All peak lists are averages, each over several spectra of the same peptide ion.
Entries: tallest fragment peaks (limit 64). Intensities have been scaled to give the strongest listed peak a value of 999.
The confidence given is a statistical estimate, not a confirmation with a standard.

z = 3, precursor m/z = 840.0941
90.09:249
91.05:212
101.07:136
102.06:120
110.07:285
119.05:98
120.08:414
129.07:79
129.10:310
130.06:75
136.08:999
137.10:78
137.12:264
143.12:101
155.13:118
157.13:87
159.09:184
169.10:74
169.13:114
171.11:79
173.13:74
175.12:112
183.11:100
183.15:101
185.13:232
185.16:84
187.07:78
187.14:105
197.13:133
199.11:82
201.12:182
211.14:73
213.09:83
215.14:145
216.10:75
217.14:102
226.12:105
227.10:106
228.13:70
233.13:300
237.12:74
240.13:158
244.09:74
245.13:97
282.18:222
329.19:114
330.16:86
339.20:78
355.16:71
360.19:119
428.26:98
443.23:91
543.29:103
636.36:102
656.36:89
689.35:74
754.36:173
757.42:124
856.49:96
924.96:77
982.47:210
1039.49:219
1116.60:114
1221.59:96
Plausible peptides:
- TDR[+10.0083]EIELDGVTYPYVTIDVSSK[+8.0142]	99%
Mods: a heavy SILAC label on R3 and a heavy SILAC label on K22 | Share of listed intensity explained: 34% | Backbone bonds with an ion: 10 of 21 | Source protein: Large ribosomal subunit protein bL31B (ykgM, P0A7N1) | Position in protein: 31-52
Explained peaks: [(102.06, "imm(E)"), (136.08, "imm(Y)"), (137.12, "y1-H2O"), (155.13, "y1"), (329.19, "y3"), (330.16, "internal TID"), (360.19, "internal PYV"), (428.26, "y4"), (543.29, "y5"), (689.35, "internal PYVTID"), (754.36, "b6"), (757.42, "y7"), (856.49, "y8"), (982.47, "b8"), (1039.49, "b9"), (1116.60, "y10"), (1221.59, "b11-H2O")]

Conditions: Species sampled: Escherichia coli. Peptide fragmentation: HCD.